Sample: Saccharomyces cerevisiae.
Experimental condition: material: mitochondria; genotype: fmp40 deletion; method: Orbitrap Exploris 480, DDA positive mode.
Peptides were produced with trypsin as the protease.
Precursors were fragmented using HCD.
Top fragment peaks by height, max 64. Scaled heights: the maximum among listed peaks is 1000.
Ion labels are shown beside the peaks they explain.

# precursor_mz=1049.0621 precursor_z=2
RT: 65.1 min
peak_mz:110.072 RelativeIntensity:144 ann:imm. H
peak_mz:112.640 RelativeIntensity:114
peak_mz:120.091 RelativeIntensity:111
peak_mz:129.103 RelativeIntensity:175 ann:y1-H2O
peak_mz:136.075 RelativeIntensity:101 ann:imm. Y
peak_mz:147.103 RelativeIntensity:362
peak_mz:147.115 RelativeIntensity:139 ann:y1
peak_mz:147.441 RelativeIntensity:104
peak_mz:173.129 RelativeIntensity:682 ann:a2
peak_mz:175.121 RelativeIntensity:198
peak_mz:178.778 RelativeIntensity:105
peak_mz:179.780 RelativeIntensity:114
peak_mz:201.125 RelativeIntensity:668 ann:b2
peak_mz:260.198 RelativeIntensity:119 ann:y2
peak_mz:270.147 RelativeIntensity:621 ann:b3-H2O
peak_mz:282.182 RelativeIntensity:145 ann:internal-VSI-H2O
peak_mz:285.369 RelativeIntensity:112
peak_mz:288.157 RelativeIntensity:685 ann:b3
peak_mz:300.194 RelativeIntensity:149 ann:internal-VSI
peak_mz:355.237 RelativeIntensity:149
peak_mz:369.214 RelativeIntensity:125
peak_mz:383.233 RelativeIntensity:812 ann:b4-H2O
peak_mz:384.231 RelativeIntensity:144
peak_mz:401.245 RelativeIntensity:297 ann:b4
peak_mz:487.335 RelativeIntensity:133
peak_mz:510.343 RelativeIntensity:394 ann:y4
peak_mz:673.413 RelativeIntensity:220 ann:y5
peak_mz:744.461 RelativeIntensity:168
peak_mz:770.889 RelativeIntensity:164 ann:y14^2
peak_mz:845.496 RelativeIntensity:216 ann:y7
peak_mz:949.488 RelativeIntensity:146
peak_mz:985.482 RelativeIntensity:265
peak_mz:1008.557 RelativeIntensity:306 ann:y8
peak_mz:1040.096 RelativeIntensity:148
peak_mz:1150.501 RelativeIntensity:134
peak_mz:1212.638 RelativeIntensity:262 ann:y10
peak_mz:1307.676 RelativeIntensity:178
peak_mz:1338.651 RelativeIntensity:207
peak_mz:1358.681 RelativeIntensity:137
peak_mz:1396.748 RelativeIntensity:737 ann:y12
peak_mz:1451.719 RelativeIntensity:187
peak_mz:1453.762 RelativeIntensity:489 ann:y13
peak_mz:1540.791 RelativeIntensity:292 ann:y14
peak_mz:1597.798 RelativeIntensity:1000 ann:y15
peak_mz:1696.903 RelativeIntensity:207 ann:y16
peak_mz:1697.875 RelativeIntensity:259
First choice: TVSIVGSGPSGFYTAYHLLK
Probability: 0.99
Could also be: n/a
Matched intensity: 71%
From protein: Probable NADPH:adrenodoxin oxidoreductase, mitochondrial (ARH1, P48360)
Protein positions: 17-36
Measured neutral mass: 2096.110 Da
Order taken from the database: T1-V2, P9-S10, G11-F12, T14-A15, H17-L18